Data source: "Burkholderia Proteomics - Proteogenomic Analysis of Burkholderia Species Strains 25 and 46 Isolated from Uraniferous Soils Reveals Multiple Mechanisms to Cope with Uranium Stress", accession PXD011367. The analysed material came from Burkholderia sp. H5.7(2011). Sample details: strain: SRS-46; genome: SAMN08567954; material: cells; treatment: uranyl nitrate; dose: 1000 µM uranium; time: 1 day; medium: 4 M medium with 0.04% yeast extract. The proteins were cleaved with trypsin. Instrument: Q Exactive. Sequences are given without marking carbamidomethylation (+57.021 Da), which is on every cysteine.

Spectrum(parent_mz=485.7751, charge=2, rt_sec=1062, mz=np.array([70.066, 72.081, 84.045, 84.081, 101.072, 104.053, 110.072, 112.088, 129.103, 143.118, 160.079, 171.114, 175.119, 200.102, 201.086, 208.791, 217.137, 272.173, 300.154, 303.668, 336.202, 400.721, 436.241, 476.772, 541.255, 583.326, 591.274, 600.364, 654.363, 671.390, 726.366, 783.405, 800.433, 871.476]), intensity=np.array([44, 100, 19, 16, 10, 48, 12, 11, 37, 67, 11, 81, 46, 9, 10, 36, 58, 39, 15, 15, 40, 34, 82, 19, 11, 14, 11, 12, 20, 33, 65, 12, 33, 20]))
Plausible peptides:
1) VAEATARPR: secure
Elemental formula: C40H71N15O13
Theoretical neutral mass: 969.5356 Da
Mass error: +0.1 ppm
Matched intensity: 69%
Bond coverage: 6 of 8
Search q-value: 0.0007
Measured neutral mass: 969.536 Da
Order not shown by the fragments: T5-R7
Peak labels: {"immonium V": 72.081, "y8(2+)": 436.241, "b2": 171.114, "a2": 143.118, "y1": 175.119, "immonium P": 70.066, "y6(2+)": 336.202, "y2": 272.173, "y7(2+)": 400.721, "y7": 800.433, "y6": 671.390, "y6-NH3": 654.363, "y8": 871.476, "immonium E-H2O": 84.045, "p-H2O(2+)": 476.772, "b3": 300.154, "y5-NH3": 583.326, "y7-NH3": 783.405, "y5": 600.364, "immonium R-NH3": 112.088, "AE internal": 201.086}